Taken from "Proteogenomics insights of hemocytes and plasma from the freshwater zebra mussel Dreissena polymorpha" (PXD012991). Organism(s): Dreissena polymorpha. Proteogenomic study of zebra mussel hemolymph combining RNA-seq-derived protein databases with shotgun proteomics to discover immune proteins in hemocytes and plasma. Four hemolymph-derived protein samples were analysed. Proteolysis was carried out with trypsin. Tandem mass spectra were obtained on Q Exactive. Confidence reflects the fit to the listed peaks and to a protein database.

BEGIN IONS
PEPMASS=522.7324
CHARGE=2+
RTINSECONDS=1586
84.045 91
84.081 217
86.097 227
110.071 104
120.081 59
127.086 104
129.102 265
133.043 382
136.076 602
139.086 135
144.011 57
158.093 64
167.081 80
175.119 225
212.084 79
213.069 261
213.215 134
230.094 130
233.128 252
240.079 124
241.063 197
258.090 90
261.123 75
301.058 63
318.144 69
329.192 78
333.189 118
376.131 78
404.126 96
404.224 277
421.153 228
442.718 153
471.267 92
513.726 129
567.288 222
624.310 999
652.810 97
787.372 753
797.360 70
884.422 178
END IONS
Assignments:
ion	m/z
a1	133.04
imm. Y	136.08
y1-NH3	158.09
y1	175.12
a2	230.09
int(PY-CO)	233.13
b2-H2O	240.08
b2	258.09
int(PY)	261.12
int(PYG)	318.14
y3	333.19
y4	404.22
b3	421.15
y8^2+	442.72
parent-H2O^2+	513.73
y5	567.29
y6	624.31
y7	787.37
y8	884.42
Potential peptides:
- C[Carbamidomethyl]PYGYAGTR, 0.99
Modified residues: carbamidomethylation on C1
Calculated mass: 1043.4495 Da
Error: +0.7 ppm
Intensity explained: 66%
Backbone bonds with an ion: 7 of 8
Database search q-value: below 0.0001
Order not fixed by the main ion series: G7-T8